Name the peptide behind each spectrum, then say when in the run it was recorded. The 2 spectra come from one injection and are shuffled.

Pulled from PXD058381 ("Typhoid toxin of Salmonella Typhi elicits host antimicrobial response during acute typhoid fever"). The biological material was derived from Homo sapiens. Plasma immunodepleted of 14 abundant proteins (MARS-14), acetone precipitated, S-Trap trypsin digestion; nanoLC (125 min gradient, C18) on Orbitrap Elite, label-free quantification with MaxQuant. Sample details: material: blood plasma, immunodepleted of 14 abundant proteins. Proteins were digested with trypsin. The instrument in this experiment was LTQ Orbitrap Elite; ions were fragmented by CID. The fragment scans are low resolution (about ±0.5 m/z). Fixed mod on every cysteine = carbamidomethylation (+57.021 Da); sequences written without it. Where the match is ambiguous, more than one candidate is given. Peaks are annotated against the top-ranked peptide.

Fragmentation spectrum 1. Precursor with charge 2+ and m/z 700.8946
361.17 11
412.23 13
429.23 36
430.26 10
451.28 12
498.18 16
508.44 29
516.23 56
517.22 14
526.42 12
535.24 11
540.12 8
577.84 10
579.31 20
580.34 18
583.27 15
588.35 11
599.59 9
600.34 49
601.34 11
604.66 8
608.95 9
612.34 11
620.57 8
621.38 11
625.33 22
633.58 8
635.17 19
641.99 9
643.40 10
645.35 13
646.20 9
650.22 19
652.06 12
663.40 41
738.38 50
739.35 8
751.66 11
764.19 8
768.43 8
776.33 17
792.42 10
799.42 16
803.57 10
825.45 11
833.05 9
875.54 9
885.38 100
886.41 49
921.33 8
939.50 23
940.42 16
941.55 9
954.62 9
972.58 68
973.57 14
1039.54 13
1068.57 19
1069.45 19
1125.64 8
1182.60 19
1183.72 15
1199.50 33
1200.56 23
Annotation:
mz,ion
429.23,y4
516.23,y5 +S
663.40,y6 +F
776.33,y7 +I
875.54,y8 +V
412.23,b4
625.33,b6 +NV
738.38,b7 +I
885.38,b8 +F
972.58,b9 +S
1182.60,b11 +PL
645.35,y6-H2O
498.18,a5 or y5-H2O
430.26,y4 isotope
517.22,y5 isotope
739.35,b7 isotope
886.41,b8 isotope
973.57,b9 isotope
1183.72,b11 isotope
First choice: APDKNVIFSPLSI
Conf.: 0.99
RT (min): 91.5

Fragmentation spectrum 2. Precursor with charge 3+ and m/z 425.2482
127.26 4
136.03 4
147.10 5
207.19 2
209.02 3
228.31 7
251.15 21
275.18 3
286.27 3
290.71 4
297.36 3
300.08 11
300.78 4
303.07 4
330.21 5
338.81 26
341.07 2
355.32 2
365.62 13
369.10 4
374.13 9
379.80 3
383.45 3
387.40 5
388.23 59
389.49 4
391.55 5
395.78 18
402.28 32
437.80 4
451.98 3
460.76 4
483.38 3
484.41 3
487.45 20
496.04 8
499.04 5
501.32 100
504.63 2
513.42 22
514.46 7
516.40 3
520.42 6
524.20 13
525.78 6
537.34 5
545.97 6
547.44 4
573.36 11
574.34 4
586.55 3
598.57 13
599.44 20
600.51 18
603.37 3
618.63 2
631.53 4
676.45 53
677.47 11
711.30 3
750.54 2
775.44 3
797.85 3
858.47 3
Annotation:
mz,ion
147.10,y1 +K
501.32,y5
251.15,y5++
598.57,y6 +P
300.08,y6++
573.36,y11++
676.45,b6
338.81,b6++
387.40,b7++ +P
483.38,y5-H2O
677.47,b6 isotope
First choice: KHPEALPGPISK
Conf.: 0.99
RT (min): 23.2